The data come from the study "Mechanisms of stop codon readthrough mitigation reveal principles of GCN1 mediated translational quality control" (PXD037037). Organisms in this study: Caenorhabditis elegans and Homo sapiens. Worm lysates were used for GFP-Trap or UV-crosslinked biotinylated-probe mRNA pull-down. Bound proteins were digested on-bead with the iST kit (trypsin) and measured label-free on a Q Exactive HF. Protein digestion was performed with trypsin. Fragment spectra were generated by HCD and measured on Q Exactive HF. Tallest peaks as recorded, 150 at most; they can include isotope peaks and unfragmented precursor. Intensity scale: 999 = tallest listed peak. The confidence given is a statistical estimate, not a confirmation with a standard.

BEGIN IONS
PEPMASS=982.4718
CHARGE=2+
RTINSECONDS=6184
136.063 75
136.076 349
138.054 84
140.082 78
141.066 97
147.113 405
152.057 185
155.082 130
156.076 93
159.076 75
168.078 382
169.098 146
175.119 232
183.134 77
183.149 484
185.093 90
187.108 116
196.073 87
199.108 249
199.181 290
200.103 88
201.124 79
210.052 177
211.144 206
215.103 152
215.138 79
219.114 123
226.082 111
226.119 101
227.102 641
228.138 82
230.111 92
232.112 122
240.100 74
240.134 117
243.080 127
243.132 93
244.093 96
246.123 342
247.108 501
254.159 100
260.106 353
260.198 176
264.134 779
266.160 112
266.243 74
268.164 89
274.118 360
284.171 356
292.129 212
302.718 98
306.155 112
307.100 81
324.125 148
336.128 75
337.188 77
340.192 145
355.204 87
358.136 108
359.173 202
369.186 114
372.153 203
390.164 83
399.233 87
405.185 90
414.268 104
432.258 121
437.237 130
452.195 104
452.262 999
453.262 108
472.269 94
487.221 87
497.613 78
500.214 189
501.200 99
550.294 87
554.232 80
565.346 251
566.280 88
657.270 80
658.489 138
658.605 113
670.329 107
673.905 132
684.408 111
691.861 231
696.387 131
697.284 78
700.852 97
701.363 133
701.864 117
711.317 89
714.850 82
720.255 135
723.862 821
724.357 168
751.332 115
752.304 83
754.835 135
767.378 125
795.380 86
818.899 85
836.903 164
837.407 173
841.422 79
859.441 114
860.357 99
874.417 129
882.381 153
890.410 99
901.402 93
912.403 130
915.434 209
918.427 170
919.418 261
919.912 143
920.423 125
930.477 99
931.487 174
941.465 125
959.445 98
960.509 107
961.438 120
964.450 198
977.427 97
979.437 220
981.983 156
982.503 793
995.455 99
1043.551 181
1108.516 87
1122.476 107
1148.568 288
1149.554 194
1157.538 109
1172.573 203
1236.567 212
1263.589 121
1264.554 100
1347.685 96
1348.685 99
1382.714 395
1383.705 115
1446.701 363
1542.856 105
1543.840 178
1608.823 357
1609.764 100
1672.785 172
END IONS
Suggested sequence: QYPEPIEM[+15.9949]TYMLPAHK
Assignment confidence: secure, 99%
Chemical formula: C89H134N20O26S2
Explained intensity: 34%
Backbone bonds with an ion: 12 of 15
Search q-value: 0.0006
Source protein: Vitellogenin-6 (vit-6, P18948)
Residues: 990-1005
Measured neutral mass: 1962.929 Da
Labelled peaks:
mz,ion
136.08,Y immonium
147.11,y1
264.13,a2
266.16,y2-18
274.12,b2-18
284.17,y2
292.13,b2
306.16,int(PAH)
355.20,y3
372.15,b3-17
390.16,int(YPE)
437.24,int(PEPI)
452.26,y4
453.26,y4 isotope
487.22,int(YPEP)
500.21,b4-18
501.20,b4-17
565.35,y5
566.28,int(PEPIE)
691.86,y12-64^2
696.39,y6
714.85,y12-18^2
723.86,y12^2
724.36,y12^2 isotope
751.33,int(PIEM[+15.9949]TY)
836.90,y14^2
837.41,y14^2 isotope
859.44,y7
918.43,y15^2
960.51,y8
1172.57,y10-64
1236.57,y10
1382.71,y12-64
1383.71,y12-64 isotope
1446.70,y12
1672.79,y14